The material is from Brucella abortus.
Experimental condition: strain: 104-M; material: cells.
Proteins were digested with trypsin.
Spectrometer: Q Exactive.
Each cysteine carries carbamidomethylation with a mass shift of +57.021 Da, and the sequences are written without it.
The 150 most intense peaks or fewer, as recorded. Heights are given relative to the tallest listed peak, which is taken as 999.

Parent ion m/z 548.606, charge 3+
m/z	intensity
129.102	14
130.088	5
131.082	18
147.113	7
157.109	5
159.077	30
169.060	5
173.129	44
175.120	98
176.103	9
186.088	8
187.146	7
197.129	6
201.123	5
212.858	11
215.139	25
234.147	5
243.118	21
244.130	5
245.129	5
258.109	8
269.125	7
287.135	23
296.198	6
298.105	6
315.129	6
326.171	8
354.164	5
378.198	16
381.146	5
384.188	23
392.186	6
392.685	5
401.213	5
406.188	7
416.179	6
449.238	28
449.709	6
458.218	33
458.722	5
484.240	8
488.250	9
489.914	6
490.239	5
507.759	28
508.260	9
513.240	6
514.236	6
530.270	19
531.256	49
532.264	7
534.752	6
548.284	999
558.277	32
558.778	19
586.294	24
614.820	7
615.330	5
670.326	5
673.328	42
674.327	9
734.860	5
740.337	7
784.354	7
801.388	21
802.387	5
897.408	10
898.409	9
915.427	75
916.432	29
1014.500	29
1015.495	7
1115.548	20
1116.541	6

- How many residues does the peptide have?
  16 residues in total.

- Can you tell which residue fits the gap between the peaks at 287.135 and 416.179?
  Observed 129.044, residue mass 129.043, matched to glutamate (E).

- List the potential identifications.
  TGQELTVNQSHAGSSK [confident, 99%]

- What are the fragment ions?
  y1 +K = 147.113 | y2 +S = 234.147 | y4 +GS = 378.198 | y5 +A = 449.238 | y6 +H = 586.294 | y7 +S = 673.328 | y8 +Q = 801.388 | y9 +N = 915.427 | y9++ = 458.218 | y10 +V = 1014.500 | y10++ = 507.759 | y11 +T = 1115.548 | y11++ = 558.277 | y12++ +L = 614.820 | b2 +TG = 159.077 | b3 +Q = 287.135 | b4 +E = 416.179 | y1-H2O = 129.102 | y1-NH3 = 130.088 | y8-NH3 = 784.354 | y9-NH3++ = 449.709 | y14-NH3++ = 734.860 | b3-H2O = 269.125 | a2 = 131.082 | internal TV-CO = 173.129 | internal GQ = 186.088 | internal LT-CO = 187.146 | internal LT-H2O = 197.129 | internal TV = 201.123 | internal LT = 215.139 | internal QE = 258.109 | internal GQE = 315.129 | y9++ isotope = 458.722 | y10++ isotope = 508.260 | y11++ isotope = 558.778 | y7 isotope = 674.327 | y8 isotope = 802.387 | y9 isotope = 916.432 | y10 isotope = 1015.495

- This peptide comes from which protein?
  Hypothetical sulfate ABC transporter, sulfate-binding protein (BruAb1_1330, Q57CH1), residues 54 to 69.

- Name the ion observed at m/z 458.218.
  Ion: y9++. m/z: 458.218. Corresponds to the last 9 residues (NQSHAGSSK), charge 2+.

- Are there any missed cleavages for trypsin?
  No, none.